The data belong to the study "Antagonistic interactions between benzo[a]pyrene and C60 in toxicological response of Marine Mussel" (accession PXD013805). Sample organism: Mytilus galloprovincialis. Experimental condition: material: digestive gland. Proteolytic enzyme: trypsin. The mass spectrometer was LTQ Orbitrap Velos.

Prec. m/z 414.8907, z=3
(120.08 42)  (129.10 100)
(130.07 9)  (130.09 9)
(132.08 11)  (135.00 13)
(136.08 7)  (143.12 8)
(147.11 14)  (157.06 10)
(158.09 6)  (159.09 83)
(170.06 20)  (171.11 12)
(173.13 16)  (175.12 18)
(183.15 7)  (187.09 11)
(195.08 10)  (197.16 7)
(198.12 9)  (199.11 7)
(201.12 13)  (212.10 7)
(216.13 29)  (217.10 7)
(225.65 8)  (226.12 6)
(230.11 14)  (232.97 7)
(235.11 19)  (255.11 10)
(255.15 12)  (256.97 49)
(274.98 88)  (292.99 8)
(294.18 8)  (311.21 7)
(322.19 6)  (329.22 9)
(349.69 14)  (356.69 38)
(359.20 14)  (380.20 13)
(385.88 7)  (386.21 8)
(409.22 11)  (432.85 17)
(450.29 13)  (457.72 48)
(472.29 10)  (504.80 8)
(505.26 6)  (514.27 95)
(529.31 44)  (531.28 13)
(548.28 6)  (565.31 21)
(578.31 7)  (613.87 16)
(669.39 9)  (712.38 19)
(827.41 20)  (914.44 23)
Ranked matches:
* SKLSDFDRFK (confident, 99%)
Elemental formula: C56H87N15O17; Intensity explained: 47%; Bond coverage: 9 of 9; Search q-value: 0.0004; From protein: Large ribosomal subunit protein eL14 (MGAL_10B086281, A0A8B6G756); Position in protein: 115-124; Organism: Mytilus galloprovincialis; Precursor neutral mass: 1241.650 Da; Residues whose order the peaks leave open: none
Fragment ions: imm(F) at 120.08, y1-H2O at 129.10, y1-NH3 at 130.09, y1 at 147.11, b2-H2O at 198.12, b2-NH3 at 199.11, b2 at 216.13, y3^2 at 225.65, y2 at 294.18, b3-H2O at 311.21, b3 at 329.22, y5^2 at 356.69, y9^3 at 385.88, y9^3 iso1 at 386.21, precursor-NH3^3 at 409.22, y3 at 450.29, y7^2 at 457.72, y8-H2O^2 at 505.26, y8^2 at 514.27, b5 at 531.28, y4-NH3 at 548.28, y4 at 565.31, y5 at 712.38, y6 at 827.41, y7 at 914.44